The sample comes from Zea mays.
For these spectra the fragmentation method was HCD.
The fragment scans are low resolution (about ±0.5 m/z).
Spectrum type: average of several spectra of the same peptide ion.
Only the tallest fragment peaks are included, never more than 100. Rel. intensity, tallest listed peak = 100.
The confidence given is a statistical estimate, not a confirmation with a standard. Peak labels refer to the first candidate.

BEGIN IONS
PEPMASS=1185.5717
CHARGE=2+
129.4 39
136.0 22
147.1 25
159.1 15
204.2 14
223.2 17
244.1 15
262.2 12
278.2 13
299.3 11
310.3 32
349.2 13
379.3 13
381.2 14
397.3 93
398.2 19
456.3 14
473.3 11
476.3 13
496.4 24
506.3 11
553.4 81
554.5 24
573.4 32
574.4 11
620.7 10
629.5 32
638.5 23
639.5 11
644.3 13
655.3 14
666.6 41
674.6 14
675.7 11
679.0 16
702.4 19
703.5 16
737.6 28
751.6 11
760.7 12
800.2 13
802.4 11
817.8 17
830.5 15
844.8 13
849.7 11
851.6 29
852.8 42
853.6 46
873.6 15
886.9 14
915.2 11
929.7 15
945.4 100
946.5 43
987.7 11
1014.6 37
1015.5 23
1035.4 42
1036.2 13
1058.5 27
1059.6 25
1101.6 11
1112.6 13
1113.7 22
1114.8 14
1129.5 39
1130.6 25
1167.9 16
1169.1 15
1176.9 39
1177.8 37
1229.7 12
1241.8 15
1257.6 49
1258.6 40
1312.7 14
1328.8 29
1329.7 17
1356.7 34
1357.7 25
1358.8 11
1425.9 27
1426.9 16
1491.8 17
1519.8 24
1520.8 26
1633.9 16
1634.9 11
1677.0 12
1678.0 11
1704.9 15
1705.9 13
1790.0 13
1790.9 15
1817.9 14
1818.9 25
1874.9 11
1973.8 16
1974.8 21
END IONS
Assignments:
y1: 147.1
y2: 310.3
y3: 397.3
y4: 496.4
y5: 553.4
y6: 666.6
y7: 737.6
y8: 851.6
y9: 1014.6
y10: 1113.7
y11: 1241.8
y12: 1312.7
y13: 1425.9
y18 2+: 1035.4
b4: 573.4
b5: 702.4
b6: 830.5
b7: 945.4
b8: 1058.5
b9: 1129.5
b10: 1257.6
b10 2+: 629.5
b11: 1356.7
b11 2+: 679.0
b12: 1519.8
b13: 1633.9
b14: 1704.9
b15: 1817.9
b16: 1874.9
b17 2+: 987.7
a6: 802.4
a9: 1101.6
a10: 1229.7
a12: 1491.8
b9-NH3 or b19 2+: 1112.6
p-H2O 2+: 1176.9
y3 isotope: 398.2
y5 isotope: 554.5
b4 isotope: 574.4
b7 isotope: 946.5
y9 isotope: 1015.5
y10 isotope: 1114.8
b9 isotope: 1130.6
b10 isotope: 1258.6
b11 isotope: 1357.7
y13 isotope: 1426.9
b12 isotope: 1520.8
b13 isotope: 1634.9
b14 isotope: 1705.9
Sequence: WDRDEQDLAQVYNALGVSYK (confidence 99%)
Modified residues: none
Share of listed intensity explained: 61%
From protein: Tetratricopeptide repeat domain-containing protein PYG7, chloroplastic (PYG7, C0PEY7)
Protein positions: 219-238
Protein's organism: Zea mays